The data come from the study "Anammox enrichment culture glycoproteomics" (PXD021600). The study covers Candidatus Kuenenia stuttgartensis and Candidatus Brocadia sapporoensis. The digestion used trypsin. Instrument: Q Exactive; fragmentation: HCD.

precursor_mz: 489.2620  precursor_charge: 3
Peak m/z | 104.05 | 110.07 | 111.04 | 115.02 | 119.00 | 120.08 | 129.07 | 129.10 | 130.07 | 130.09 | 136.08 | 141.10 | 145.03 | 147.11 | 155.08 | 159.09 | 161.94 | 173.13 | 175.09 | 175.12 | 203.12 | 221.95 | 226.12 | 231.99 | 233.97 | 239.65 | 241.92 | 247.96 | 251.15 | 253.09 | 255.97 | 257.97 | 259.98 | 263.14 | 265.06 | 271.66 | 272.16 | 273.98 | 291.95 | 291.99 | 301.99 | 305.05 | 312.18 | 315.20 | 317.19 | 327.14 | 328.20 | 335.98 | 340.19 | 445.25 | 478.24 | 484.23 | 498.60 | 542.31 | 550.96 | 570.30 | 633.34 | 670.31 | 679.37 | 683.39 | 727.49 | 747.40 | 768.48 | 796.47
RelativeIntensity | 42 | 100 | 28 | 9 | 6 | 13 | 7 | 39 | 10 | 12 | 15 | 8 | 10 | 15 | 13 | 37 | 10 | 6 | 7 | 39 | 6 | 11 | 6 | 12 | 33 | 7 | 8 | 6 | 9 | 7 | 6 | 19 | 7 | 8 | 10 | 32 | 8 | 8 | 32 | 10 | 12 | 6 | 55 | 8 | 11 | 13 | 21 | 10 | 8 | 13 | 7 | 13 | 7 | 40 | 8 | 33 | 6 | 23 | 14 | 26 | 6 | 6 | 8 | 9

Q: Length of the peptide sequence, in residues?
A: Length: 12 residues.

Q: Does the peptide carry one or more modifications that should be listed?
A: No, none to report.

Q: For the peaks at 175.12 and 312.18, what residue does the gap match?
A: Delta = 137.06; match: histidine (H) (residue mass 137.06).

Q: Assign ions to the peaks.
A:
y1 +R: 175.12
y2 +H: 312.18
y4 +GD: 484.23
y5 +W: 670.31
b5: 570.30
b6 +I: 683.39
b7 +I: 796.47
y5-NH3^2: 327.14
a2: 129.10
a5: 542.31
a7: 768.48
H immonium: 110.07
W immonium: 159.09

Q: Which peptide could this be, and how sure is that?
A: VGRQEIIWGDHR 99%

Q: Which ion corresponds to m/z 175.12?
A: m/z 175.12: y1, the last residue (R), charge 1+.

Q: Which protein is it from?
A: Putative outer membrane protein (OMP) (KSMBR1_1628, Q1PZX1, Kuenenia stuttgartiensis), residues 237 to 248 (shared; other genes: 2).

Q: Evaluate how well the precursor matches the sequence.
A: Error in ppm: +3.8 (calculated m/z 489.2601).